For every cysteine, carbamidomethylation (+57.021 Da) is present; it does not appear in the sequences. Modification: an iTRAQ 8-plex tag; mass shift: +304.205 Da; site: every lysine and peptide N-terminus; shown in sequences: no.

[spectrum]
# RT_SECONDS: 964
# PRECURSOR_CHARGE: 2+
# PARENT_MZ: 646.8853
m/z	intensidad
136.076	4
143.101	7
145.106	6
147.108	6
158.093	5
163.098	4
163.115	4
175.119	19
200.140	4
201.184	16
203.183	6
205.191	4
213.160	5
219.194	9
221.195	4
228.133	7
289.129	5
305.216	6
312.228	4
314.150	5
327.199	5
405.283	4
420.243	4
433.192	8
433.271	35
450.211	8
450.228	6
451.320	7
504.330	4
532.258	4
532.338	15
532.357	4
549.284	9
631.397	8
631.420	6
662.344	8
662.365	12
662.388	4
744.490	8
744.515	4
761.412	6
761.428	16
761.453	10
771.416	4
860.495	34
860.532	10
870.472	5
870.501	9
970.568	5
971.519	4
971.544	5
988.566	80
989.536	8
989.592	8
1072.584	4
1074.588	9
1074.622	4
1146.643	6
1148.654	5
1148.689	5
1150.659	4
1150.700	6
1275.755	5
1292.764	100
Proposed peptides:
#1 QVVLVGSMR [0.99]
PTMs: only the fixed ones
Molecular formula: C49[13C]7H101N16[15N]O15S
Calculated mass: 1291.7589 Da
Precursor mass error: -2.2 ppm
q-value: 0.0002
From protein: NAD(P)-binding domain-containing protein (Ahy_A04g019770, A0A445DGI7)
Residues: 191-199
Observed mass: 1291.756 Da
Peak identities:
* 158.093 = y1-17
* 175.119 = y1
* 289.129 = y2-17
* 312.228 = int. VVL
* 433.192 = y4-17
* 433.271 = b1
* 450.211 = y4
* 532.258 = y5-17
* 532.338 = b2
* 549.284 = y5
* 631.397 = b3
* 662.365 = y6
* 744.490 = b4
* 761.428 = y7
* 860.495 = y8
* 1292.764 = prec

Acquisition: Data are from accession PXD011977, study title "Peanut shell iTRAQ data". The sample originates from Arachis hypogaea. Recorded for this sample: run type: fraction series; material: shell; extract: high-pH reversed-phase peptide fraction; itraq channels: mixed treatment conditions. Protease: trypsin. The spectra were recorded on TripleTOF 5600.